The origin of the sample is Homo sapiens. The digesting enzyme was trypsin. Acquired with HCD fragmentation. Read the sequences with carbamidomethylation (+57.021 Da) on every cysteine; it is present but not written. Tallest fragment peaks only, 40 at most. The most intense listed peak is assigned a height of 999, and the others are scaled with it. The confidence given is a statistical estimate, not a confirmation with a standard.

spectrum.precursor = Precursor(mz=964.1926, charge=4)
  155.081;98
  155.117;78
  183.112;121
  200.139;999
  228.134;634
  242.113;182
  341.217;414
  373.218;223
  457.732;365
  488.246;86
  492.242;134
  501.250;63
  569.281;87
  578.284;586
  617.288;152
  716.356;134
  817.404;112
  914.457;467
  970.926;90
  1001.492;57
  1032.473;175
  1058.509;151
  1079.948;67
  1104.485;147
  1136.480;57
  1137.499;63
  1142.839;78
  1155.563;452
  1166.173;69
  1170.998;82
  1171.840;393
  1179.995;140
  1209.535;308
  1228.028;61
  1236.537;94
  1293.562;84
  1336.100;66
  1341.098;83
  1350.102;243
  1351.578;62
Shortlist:
  NLLSDSEPSGEEKEHEERTESDSLPGSPTVEDTPR, good
PTMs: none | Chemical formula: C157H249N45O68 | Theoretical neutral mass: 3852.7410 Da | Precursor error: +0.1 ppm | Explained intensity: 85% | Bond coverage: 14 of 34 | From protein: Protein FAM170A (FAM170A, A1A519) | Protein's organism: Homo sapiens | Order not shown by the fragments: N1-L2, D5-E7, P8-S23, T33-R35
Ion assignments:
PG internal	155.081
a2	200.139
b2	228.134
PSG internal	242.113
b3	341.217
y3	373.218
y8^2	457.732
y4	488.246
y9-H2O^2	492.242
y9^2	501.250
y11-H2O^2	569.281
y11^2	578.284
y5	617.288
y6	716.356
y7	817.404
y8	914.457
y9	1001.492
y28^3	1032.473
y10	1058.509
y31^3	1142.839
y11	1155.563
y32^3	1171.840
y33^3	1209.535
b23^2	1293.562
b24-H2O^2	1341.098
b24^2	1350.102